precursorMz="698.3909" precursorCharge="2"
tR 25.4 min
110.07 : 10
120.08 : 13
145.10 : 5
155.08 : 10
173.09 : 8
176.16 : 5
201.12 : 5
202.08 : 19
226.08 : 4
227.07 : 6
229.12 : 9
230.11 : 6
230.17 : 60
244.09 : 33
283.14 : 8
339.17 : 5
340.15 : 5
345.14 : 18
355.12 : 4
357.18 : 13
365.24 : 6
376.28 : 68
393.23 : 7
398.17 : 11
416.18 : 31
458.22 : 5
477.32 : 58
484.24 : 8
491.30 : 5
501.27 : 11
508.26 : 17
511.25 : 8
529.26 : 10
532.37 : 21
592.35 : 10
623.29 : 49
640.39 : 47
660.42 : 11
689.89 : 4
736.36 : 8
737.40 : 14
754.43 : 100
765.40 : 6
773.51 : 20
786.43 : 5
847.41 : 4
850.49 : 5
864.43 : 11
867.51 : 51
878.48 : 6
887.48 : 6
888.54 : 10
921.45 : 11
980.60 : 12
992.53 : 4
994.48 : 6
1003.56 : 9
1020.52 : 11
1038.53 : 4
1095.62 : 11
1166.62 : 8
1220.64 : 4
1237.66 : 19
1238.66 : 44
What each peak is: y(1) +K[TMT6plex] 376.28 | y(2) +T 477.32 | y(3) +Y 640.39 | y(4) +N 754.43 | y(5) +I 867.51 | y(6) +L 980.60 | y(7) +D 1095.62 | b(2) +AT 173.09 | b(4) +QD 416.18 | b(5) +L 529.26 | y(4)-NH3 737.40 | y(5)-NH3 850.49 | b(2)-H2O 155.08 | b(3)-H2O 283.14 | b(4)-H2O 398.17 | b(5)-H2O 511.25 | a(2) 145.10 | a(5) 501.27 | int DL-CO 201.12 | int DL 229.12 | int TQ 230.11 | int QD 244.09 | int TQD 345.14 | int QDL 357.18 | int TQDL 458.22 | cleaved tag 230.17
Peptide call: ATQDLINYTK[TMT6plex]
Reliability: very strong
Mods: a TMT 6/10/11-plex tag on K10
Chemical formula: C59[13C]4H103N14[15N]O20
Calculated monoisotopic mass: 1394.7608 Da
Error: +4.6 ppm
Matched intensity: 60%
Backbone bonds with an ion: 8 of 9
Measured neutral mass: 1394.767 Da

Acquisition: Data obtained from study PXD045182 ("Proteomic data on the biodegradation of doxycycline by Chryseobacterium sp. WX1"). This sample is of Chryseobacterium sp. P567 origin. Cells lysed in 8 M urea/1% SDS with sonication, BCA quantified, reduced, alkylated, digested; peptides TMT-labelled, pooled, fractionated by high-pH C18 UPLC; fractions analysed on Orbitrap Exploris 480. Experimental condition: strain: WX1; material: cells; time: 24 h; medium: doxycycline degradation medium. The protease used was trypsin. The spectra come from Orbitrap Exploris 480, and fragmentation was by HCD.